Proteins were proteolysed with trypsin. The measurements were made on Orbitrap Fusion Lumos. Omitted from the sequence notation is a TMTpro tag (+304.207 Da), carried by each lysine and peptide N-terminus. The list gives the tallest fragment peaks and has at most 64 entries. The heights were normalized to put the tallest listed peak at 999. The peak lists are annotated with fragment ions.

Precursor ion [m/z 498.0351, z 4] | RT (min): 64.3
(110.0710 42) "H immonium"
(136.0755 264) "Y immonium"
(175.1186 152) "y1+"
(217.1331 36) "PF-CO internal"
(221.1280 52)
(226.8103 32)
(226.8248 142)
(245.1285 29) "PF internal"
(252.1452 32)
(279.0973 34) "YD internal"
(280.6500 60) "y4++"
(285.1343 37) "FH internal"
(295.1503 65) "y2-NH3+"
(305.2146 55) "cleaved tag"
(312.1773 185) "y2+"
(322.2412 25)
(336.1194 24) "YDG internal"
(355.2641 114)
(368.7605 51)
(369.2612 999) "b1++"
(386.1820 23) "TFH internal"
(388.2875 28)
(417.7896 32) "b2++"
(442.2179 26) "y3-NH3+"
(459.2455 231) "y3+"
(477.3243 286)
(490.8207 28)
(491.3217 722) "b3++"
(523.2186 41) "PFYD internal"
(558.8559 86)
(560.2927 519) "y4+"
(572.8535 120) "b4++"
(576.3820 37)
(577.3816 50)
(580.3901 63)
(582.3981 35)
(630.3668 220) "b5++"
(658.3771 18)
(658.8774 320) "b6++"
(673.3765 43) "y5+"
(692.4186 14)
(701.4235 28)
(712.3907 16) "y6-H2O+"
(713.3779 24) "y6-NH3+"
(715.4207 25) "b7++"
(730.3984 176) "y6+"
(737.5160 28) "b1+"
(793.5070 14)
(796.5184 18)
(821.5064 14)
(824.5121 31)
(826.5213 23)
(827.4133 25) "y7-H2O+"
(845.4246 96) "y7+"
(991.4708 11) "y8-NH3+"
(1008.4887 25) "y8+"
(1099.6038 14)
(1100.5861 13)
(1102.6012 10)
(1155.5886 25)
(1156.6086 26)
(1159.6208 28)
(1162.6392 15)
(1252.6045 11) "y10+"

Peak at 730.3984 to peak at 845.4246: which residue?
Difference 115.0262, in line with aspartate (D) (residue mass 115.0269).

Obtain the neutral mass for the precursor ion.
The m/z less the proton mass (1.00728), all multiplied by 4, is 1988.111 Da.

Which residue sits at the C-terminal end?
The residue is arginine (R).

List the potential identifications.
KPFYDGLTFHR [confident, 99%]

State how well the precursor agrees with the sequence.
Compared with the calculated m/z (498.0355), the error amounts to -0.8 ppm.

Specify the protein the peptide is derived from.
Peptidyl-prolyl cis-trans isomerase (ppiA, Q6MRB4), residues 92 to 102.

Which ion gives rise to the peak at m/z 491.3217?
Ion: b3++. m/z: 491.3217. Corresponds to the first 3 residues (KPF), charge 2+.

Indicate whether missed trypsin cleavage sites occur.
No site was missed.